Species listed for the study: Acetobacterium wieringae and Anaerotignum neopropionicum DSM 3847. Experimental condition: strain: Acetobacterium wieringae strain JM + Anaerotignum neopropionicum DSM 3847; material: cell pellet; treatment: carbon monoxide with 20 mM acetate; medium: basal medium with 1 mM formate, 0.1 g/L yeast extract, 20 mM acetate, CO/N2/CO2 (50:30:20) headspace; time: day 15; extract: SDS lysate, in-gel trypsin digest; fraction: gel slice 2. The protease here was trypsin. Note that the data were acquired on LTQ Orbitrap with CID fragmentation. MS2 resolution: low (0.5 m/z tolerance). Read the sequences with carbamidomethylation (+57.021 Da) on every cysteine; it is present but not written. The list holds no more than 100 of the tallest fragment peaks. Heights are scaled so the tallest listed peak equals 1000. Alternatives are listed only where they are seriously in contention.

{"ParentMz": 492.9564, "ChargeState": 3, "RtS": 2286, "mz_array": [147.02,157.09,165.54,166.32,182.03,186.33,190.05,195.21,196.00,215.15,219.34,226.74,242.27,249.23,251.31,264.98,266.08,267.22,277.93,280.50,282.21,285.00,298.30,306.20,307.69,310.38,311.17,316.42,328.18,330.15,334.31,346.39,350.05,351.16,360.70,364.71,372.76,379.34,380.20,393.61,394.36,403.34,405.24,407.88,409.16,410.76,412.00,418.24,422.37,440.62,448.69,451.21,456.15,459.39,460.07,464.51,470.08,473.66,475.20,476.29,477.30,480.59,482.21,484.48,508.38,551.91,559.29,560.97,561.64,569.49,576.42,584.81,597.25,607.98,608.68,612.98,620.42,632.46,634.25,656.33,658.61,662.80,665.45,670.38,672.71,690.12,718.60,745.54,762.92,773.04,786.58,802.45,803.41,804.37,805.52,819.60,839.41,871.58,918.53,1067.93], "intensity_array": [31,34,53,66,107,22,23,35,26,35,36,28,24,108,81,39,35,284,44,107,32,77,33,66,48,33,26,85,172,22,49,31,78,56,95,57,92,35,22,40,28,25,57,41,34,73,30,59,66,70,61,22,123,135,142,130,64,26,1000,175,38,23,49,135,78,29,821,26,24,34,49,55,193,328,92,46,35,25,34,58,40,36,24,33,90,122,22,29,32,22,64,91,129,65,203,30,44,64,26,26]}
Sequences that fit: {"GVQPPINVLPSLSR": 0.90}
Chemical formula: C66H113N19O19 | Calculated monoisotopic mass: 1475.8460 Da | Precursor mass error: +0.9 ppm | Matched intensity: 26% | Bond coverage: 4 of 13 | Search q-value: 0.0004 | Observed mass: 1475.847 Da
Peak labels: 267.22 is b3-18; 280.50 is y5^2+; 460.07 is b9^2+; 559.29 is y5; 597.25 is y11^2+; 607.98 is b12^2+; 805.52 is b8; 918.53 is b9